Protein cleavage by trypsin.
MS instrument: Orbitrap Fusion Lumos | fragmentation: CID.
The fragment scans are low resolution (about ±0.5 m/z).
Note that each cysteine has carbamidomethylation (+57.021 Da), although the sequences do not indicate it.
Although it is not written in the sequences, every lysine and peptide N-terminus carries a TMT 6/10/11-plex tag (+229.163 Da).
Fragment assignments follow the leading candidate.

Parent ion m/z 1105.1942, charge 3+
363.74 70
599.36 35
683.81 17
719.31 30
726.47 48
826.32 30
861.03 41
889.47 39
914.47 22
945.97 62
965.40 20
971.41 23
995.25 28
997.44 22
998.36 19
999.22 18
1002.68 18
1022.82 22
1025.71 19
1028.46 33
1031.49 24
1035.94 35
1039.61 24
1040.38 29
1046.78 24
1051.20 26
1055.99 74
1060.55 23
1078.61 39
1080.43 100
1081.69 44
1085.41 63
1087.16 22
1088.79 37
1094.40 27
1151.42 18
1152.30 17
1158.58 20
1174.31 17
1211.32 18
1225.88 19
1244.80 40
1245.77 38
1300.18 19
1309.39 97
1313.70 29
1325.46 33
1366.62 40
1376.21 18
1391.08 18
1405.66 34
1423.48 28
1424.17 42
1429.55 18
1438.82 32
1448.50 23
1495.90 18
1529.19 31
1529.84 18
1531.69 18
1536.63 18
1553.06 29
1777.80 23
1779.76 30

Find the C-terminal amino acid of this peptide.
That is arginine (R).

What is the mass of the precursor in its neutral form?
With 1.00728 as the proton mass, (m/z − 1.00728) × 3 = 3312.561 Da.

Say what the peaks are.
y4 = 726.47; y4^2 = 363.74; y10^2 = 683.81; y11^2 +A = 719.31; y14^2 +PGE = 861.03; y15 +G = 1777.80; y15^2 = 889.47; y16^2 +L = 945.97; y19^2 +PAE = 1094.40; y21^2 +GG = 1151.42; y22^2 +W = 1244.80; y23^2 +E = 1309.39; b5 = 826.32; b11 = 1423.48; b12 +L = 1536.63; b20^2 = 1080.43; y23-H2O^2 = 1300.18; y26-H3PO4^2 = 1429.55; b4-H3PO4 = 599.36; b6-H3PO4 = 914.47; b6-NH3 = 995.25; b7-H3PO4 = 971.41; b8-H3PO4 = 1028.46; b11-H3PO4 = 1325.46; b17-H2O^2 = 965.40; b24-H3PO4^2 = 1424.17; b19-H3PO4^2 or b18^2 = 1002.68; y10 or y24^2 = 1366.62

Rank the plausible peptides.
- QGS[Phospho]DEWGGPAELGPGEAGPGWQDKPPR - 99%